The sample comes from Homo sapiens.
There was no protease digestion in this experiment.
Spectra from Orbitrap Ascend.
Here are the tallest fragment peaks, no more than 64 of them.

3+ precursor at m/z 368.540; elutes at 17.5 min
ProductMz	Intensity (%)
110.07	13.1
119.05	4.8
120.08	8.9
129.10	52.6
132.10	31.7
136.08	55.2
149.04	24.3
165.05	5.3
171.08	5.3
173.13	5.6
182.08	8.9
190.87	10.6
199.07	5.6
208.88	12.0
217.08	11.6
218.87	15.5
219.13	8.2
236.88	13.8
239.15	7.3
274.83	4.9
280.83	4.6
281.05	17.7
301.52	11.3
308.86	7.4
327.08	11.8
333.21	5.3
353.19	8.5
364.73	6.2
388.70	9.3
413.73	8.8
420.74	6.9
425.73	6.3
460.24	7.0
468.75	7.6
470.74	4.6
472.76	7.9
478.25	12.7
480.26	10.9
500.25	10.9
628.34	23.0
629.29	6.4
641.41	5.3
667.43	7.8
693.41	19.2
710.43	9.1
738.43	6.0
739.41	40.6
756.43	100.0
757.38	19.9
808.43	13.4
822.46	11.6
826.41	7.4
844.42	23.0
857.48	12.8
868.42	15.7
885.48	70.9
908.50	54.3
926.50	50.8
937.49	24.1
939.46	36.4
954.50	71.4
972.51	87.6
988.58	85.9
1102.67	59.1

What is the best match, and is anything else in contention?
KKRVEDESL
Estimated probability: 99%
Close rivals: none

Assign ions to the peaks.
132.10 [y1] | 219.13 [y2] | 129.10 [b2²⁺] | 641.41 [b5] | 756.43 [b6] | 885.48 [b7] | 972.51 [b8] | 738.43 [b6-H2O] | 739.41 [b6-NH3] | 954.50 [b8-H2O] | 478.25 [b8-NH3²⁺] | 857.48 [a7] | 500.25 [int RVED]

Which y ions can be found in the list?
y1 and y2.